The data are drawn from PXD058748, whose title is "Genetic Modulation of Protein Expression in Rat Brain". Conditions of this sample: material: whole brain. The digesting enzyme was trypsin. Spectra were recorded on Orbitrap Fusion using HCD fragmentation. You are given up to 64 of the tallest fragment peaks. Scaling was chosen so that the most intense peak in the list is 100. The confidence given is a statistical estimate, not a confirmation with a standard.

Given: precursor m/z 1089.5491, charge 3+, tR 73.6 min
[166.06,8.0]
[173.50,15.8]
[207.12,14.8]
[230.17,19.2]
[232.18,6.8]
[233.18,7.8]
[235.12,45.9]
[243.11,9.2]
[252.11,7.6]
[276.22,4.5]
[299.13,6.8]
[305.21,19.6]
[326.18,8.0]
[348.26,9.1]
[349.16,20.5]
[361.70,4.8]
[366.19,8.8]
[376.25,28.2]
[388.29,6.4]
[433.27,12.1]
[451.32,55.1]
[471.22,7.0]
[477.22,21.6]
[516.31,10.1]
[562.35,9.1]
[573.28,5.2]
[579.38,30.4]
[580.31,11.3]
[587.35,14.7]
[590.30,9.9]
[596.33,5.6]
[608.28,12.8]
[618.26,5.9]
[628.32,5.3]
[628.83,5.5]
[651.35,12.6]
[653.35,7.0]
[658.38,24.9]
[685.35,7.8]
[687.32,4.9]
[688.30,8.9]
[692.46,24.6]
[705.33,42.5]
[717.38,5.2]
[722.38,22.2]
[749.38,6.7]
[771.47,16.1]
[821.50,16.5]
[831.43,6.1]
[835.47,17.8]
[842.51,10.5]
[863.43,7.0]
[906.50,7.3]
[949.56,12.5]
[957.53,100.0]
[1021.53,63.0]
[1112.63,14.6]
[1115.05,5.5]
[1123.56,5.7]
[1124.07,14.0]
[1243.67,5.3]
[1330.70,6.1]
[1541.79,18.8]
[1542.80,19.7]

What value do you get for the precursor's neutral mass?
3265.625 Da, which is the difference m/z − 1.00728 multiplied by 3.

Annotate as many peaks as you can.
internal PH-CO at 207.12; internal PH at 235.12; internal NQ at 243.11; internal HN at 252.11; internal PNS at 299.13; tag ion at 305.21; a1 at 348.26; internal PHN at 349.16; b1 at 376.25; b2 at 433.27; y1 at 451.32; internal NQLD at 471.22; internal PHNQ at 477.22; b3-CH4SO at 516.31; y2-NH3 at 562.35; y2 at 579.38; b3 at 580.31; b4-CH4SO at 587.35; internal PHNQL at 590.30; b10²⁺ at 628.32; b10²⁺ 13C at 628.83; b4 at 651.35; b5-CH4SO at 658.38; b11²⁺ at 685.35; y3 at 692.46; internal PHNQLD at 705.33; b5 at 722.38; b12²⁺ at 749.38; b6-CH4SO at 771.47; y4 at 821.50; b6 at 835.47; b7-CH4SO at 842.51; b14²⁺ at 863.43; b7 at 906.50; y5 at 949.56; b8-CH4SO at 957.53; b8 at 1021.53; y6 at 1112.63; y16-NH3²⁺ at 1115.05; y16²⁺ at 1123.56; y16²⁺ 13C at 1124.07; y7 at 1243.67; y8 at 1330.70; y10 at 1541.79; y10 13C at 1542.80

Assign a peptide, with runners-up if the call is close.
[TMTpro]-AGM[Oxidation]AAIADPHNQLDPNSMYQELQK[TMTpro]
Reliability: high